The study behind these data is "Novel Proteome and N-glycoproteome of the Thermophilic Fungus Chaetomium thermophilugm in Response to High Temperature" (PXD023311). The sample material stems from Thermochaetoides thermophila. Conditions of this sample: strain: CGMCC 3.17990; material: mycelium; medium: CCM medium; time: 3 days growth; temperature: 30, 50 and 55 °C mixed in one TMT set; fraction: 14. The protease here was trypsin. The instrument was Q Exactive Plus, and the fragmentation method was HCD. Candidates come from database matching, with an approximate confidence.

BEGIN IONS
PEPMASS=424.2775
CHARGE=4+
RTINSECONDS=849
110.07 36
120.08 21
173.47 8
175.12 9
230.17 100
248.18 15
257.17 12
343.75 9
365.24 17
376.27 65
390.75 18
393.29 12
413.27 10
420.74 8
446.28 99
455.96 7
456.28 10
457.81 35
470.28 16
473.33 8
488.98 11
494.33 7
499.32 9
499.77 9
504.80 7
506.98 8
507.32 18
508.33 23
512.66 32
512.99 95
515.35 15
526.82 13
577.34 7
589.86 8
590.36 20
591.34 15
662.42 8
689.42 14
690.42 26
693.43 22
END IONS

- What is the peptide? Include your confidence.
  [TMT6plex]-VK[TMT6plex]VETFRK[TMT6plex] (confidence 99%)

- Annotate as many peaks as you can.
  120.08 F immonium | 230.17 tag ion | 343.75 b2^2 | 376.27 y1 | 390.75 y4^2 | 393.29 b3^2 | 455.96 y7^3 | 457.81 b4^2 | 499.32 b5-H2O^2 | 504.80 y6^2 | 508.33 b5^2 | 515.35 y2-NH3 | 662.42 y3-NH3

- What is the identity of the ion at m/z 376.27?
  That's y1 at m/z 376.27, in other words the last residue (K), charge 1+.

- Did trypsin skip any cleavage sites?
  It contains 2, located after K2 and R7.

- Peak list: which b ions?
  b2, b3, b4 and b5.

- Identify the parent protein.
  Inositol-1-monophosphatase (CTHT_0038440, G0S8K8, Chaetomium thermophilum), residues 189 to 196.